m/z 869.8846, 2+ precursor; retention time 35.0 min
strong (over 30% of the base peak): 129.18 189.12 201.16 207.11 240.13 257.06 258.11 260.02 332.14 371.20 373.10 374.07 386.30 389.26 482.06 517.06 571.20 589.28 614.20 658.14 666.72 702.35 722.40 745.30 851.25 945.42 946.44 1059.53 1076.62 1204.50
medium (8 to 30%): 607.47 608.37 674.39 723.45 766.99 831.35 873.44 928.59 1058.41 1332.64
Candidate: AEMKELNEMQQEAST (prob. 99%)
Modifications: none; Elemental formula: C69H115N19O29S2; Matched intensity: 39%; Backbone bonds with an ion: 9 of 14; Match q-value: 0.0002; Order not fixed by the main ion series: A1-E2, K4-E5, N7-E8, E12-A13, S14-T15
Peaks accounted for:
207.11  y_2 +ST
201.16  b_2 +AE
332.14  b_3 +M
589.28  b_5 +KE
702.35  b_6 +L
945.42  b_8 +NE
1076.62  b_9 +M
1204.50  b_10 +Q
1332.64  b_11 +Q
766.99  b_13++ +EA
571.20  b_5-H2O
1058.41  b_9-H2O
674.39  a_6
946.44  b_8 13C

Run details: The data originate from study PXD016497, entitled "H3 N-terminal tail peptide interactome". The analysed material came from Xenopus laevis. Conditions of this sample: material: egg extract; extract: biotinylated H3.3 N-terminal tail peptide pull-down, streptavidin beads. Protease used: trypsin. Spectra were recorded on Orbitrap Fusion using HCD fragmentation. Fragments were measured at unit resolution, so match them within 0.5 m/z.